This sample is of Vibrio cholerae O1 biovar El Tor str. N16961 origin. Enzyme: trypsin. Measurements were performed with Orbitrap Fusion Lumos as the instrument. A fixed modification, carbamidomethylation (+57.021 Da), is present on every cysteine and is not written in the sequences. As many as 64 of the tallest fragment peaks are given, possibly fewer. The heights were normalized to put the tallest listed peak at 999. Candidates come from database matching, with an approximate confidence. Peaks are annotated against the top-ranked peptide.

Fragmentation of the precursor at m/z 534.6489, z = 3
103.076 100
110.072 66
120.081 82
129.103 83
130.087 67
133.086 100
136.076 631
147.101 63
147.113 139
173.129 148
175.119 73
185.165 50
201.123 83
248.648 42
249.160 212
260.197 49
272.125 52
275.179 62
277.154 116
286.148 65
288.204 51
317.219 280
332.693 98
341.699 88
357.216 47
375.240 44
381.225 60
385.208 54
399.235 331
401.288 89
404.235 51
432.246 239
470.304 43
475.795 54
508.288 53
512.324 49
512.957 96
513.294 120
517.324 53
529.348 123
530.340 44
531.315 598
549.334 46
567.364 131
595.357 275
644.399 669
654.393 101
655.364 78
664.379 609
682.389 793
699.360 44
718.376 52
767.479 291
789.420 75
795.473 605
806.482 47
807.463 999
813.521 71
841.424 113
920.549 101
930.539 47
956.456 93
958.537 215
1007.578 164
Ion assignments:
mz,ion
147.11,y1 +K
260.20,y2 +I
317.22,y3 +G
432.25,y4 +N(deam)
531.32,y5 +V
644.40,y6 +L
807.46,y7 +Y
404.24,y7^2+
920.55,y8 +I
1007.58,y9 +S
286.15,b2 +ER
399.24,b3 +I
248.65,b4^2+ +P
595.36,b5 +V
682.39,b6 +S
341.70,b6^2+
795.47,b7 +I
958.54,b8 +Y
129.10,y1-H2O
130.09,y1-NH3
381.23,b3-H2O
664.38,b6-H2O
332.69,b6-H2O^2+
567.36,a5
654.39,a6
767.48,a7
930.54,a8
173.13,internal-SI-CO
201.12,internal-SI
249.16,internal-IY-CO
272.13,internal-VN(deam)G
277.15,internal-IY
385.21,internal-LVN(deam)G
136.08,Y immonium
Putative peptide: ERIPVSIYLVN(deam)GIK
Posterior probability: 0.99
Mods: deamidation on N11 | Molecular formula: C74H124N18O21 | Monoisotopic mass: 1600.9188 Da | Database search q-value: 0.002 | Neutral mass: 1600.925 Da